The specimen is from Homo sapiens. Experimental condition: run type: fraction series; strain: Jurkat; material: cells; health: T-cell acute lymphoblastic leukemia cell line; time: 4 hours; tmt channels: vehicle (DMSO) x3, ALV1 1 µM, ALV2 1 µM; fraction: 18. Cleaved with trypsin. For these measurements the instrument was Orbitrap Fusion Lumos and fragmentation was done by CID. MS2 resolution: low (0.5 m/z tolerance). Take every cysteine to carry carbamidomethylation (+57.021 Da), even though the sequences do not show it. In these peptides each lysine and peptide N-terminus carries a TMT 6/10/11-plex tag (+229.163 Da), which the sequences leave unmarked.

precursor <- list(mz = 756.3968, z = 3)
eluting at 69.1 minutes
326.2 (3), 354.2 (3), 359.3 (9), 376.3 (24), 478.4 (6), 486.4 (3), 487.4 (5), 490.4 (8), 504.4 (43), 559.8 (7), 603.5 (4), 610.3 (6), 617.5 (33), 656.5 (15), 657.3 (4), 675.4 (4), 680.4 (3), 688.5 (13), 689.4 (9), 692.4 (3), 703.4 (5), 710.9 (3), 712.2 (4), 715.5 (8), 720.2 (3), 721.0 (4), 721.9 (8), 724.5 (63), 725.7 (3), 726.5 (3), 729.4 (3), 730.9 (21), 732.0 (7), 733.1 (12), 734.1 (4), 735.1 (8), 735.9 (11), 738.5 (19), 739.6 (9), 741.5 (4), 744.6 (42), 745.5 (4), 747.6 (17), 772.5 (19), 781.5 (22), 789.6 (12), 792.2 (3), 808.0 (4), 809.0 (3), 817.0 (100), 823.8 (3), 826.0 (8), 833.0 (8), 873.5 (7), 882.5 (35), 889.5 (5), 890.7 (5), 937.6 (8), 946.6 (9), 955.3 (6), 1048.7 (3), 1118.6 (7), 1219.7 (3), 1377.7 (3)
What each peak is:
376.3 → y1 +K
504.4 → y2 +Q
617.5 → y3 +L
688.5 → y4 +A
789.6 → y5 +T
1048.7 → y8 +GTT
721.0 → y11++ +QYT
359.3 → b1 +E
1118.6 → b7
1219.7 → b8 +T
610.3 → b8++
1377.7 → b10 +GT
826.0 → b13++ +TTA
882.5 → b14++ +L
946.6 → b15++ +Q
486.4 → y2-H2O
772.5 → y5-NH3
680.4 → b10-H2O++
730.9 → b11-H2O++
781.5 → b12-H2O++
817.0 → b13-H2O++
Possible identities:
- EPPCNQYTGTTTALQK (confident, 99%)
Modified residues: only the fixed ones
Formula: C92[13C]8H161N23[15N]2O32S
Error: +0.7 ppm
Protein: Isoform 2 of cAMP-dependent protein kinase catalytic subunit beta (PRKACB, P22694-2)
Position in protein: 6-21
Taxon: Homo sapiens
Residues the ladder does not order: P2-N5, Q6-Y7, G9-T10